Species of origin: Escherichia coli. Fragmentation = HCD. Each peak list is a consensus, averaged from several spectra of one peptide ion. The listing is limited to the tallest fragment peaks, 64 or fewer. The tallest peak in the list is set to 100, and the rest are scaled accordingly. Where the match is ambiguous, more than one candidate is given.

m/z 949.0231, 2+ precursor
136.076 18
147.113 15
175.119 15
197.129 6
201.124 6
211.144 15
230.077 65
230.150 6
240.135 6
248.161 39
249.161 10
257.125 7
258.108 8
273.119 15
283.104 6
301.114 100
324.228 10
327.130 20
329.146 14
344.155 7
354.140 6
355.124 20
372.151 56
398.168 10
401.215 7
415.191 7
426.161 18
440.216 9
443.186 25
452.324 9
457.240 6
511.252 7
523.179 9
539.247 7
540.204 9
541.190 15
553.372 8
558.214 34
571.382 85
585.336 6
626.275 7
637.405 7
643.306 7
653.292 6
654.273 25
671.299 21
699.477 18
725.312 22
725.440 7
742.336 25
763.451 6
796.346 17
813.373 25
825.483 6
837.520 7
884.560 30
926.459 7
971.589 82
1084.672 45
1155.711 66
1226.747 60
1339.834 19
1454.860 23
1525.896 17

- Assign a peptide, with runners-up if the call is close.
  DNAAADLAAISGQKPLITK
Match confidence: 0.99

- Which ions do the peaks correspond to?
  147.113 = y1, 248.161 = y2, 571.382 = y5, 699.477 = y6, 884.560 = y8, 971.589 = y9, 1084.672 = y10, 1155.711 = y11, 1226.747 = y12, 1339.834 = y13, 1454.860 = y14, 1525.896 = y15, 763.451 = y15^2, 230.077 = b2, 301.114 = b3, 372.151 = b4, 443.186 = b5, 558.214 = b6, 671.299 = b7, 742.336 = b8, 813.373 = b9, 926.459 = b10, 230.150 = y2-18, 553.372 = y5-18, 825.483 = y17-18^2, 283.104 = b3-18, 354.140 = b4-18, 355.124 = b4-17, 426.161 = b5-17, 540.204 = b6-18, 541.190 = b6-17, 653.292 = b7-18, 654.273 = b7-17, 725.312 = b8-17, 796.346 = b9-17, 273.119 = a3, 344.155 = a4, 415.191 = a5, 643.306 = a7, 201.124 = internal IS, 211.144 = internal PL, 257.125 = internal NAA, 258.108 = internal AAD, 324.228 = internal PLI, 329.146 = internal AAAD, 401.215 = internal SGQK, 452.324 = internal KPLI, 249.161 = y2 M+1

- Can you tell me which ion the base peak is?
  You are looking at b3 at m/z 301.114, which corresponds to the first 3 residues (DNA), charge 1+.

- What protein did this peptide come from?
  Large ribosomal subunit protein uL5 (rplE, P62399), residues 51 to 69.